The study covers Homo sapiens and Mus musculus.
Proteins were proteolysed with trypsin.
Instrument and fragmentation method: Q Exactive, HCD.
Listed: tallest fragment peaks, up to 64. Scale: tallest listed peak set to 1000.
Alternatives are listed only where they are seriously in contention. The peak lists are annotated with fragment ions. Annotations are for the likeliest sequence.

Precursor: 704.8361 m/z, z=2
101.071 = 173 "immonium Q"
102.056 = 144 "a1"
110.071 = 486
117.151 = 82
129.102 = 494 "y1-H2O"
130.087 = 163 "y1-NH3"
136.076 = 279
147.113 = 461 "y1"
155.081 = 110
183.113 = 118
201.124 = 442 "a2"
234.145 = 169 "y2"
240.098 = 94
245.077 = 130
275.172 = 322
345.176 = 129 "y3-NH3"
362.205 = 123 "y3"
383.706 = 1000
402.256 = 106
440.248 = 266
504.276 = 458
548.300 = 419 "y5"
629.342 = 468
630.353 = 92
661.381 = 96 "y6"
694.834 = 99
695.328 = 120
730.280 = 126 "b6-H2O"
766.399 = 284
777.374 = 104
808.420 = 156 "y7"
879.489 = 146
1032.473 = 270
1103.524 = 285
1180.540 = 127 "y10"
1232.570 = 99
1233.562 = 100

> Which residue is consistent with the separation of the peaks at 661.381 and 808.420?
Peak-to-peak difference 147.039; matches methionine (M) with oxidation, residue mass 147.035.

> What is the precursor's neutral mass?
Applying (m/z − 1.00728) × 2 yields 1407.658 Da.

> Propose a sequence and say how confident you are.
EVDEQM[+15.9949]LSVQSK
Posterior probability: 99%

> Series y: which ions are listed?
y1, y2, y3, y5, y6, y7 and y10.

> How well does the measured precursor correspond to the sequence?
m/z (calc) = 704.8349; error = +1.8 ppm.